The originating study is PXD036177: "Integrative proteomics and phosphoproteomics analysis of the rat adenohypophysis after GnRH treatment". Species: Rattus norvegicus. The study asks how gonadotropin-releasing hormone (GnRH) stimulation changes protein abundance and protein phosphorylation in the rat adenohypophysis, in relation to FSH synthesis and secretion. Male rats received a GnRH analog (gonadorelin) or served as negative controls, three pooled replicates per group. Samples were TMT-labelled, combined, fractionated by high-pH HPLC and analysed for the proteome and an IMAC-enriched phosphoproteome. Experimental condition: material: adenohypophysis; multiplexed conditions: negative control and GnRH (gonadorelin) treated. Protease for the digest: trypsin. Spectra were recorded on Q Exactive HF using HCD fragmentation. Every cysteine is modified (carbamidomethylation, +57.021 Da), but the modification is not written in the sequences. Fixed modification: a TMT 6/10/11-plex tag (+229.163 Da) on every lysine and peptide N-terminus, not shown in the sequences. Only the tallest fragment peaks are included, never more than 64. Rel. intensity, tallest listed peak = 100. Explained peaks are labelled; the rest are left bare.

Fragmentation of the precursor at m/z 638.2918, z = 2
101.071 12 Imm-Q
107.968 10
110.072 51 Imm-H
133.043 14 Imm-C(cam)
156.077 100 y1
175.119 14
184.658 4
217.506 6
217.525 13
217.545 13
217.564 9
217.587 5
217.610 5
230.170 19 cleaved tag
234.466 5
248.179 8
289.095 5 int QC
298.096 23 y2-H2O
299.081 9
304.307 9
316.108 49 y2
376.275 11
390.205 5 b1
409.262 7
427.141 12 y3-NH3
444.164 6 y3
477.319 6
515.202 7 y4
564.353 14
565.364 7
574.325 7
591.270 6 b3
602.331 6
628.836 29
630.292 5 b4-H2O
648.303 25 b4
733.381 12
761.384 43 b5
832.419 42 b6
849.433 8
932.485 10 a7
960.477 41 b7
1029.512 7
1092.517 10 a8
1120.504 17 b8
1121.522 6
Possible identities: {"CNSGLAQCH": 0.99}
PTMs: only the fixed ones
Molecular formula: C47[13C]4H83N16[15N]O17S2
Calculated monoisotopic mass: 1274.5699 Da
Error: -0.7 ppm
Intensity explained: 69%
Backbone bonds with an ion: 7 of 8
Species: Rattus norvegicus
Neutral mass: 1274.569 Da
Specificity: one end was not made by the enzyme